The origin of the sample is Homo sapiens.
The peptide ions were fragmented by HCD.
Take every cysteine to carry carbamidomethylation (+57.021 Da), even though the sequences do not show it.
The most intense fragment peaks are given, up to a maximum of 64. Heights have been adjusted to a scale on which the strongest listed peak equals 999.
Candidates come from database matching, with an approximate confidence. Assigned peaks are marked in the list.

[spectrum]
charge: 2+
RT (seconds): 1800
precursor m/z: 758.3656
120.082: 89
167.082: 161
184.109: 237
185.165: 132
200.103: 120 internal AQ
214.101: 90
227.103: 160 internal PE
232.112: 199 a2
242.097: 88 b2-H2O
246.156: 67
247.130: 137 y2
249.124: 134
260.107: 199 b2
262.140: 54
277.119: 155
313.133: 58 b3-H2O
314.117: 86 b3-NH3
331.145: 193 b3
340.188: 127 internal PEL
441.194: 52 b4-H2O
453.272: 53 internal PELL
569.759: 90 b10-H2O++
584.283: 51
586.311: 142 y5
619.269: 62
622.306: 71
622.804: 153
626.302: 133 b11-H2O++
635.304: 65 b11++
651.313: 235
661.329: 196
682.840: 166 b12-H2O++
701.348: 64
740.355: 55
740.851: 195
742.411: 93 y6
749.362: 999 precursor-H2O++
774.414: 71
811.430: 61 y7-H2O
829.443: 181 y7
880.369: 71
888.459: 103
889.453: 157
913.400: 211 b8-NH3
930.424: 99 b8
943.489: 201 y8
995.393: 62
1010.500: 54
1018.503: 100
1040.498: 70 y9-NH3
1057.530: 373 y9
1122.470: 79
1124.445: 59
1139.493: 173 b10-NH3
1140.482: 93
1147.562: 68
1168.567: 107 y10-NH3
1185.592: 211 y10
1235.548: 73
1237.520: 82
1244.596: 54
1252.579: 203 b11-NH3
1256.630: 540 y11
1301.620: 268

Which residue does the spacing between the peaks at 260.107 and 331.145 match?
The step is 71.038; alanine (A) has residue mass 71.037 and matches it.

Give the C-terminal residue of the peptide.
Aspartate, written D.

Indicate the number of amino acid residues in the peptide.
It has 13 residues.

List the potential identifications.
QMAQNNSRPELLD
Confidence in the match: 99%